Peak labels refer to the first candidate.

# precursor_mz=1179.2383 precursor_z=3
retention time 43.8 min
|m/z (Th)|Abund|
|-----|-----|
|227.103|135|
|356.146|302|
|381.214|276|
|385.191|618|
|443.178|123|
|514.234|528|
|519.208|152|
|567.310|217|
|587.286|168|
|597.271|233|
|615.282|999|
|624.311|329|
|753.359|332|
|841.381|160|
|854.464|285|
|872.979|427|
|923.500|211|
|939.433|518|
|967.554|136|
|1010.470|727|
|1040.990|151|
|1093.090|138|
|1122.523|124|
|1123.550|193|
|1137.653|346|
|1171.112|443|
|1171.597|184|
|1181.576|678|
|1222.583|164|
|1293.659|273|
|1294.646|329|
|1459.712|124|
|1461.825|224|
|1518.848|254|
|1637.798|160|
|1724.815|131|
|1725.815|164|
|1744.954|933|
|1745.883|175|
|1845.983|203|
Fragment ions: 1010.470 -> y8, 939.433 -> y7, 753.359 -> y6, 624.311 -> y5, 356.146 -> int PEE, 1293.659 -> y11, 1123.550 -> y9, 1725.815 -> b16+i, 1637.798 -> b15, 519.208 -> int PEEY, 1724.815 -> b16, 443.178 -> int ESPE
Top hit: TGANFQGIGRYETIESPEEYIGIAWEGTYQR, probability 90%
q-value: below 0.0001
Observed mass: 3534.693 Da
Stretches of unproven order: T1-E15, P17-Y20, I21-G22, G27-R31

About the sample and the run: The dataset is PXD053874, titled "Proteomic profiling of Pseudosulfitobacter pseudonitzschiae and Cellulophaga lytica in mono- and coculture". The study covers Cellulophaga lytica and Pseudosulfitobacter pseudonitzschiae. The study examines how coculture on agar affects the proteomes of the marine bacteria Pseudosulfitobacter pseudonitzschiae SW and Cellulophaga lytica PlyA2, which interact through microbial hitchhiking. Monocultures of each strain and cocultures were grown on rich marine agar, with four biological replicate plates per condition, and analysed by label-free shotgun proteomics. Enzyme used for proteolysis: trypsin. Setup: Orbitrap Exploris 480, HCD.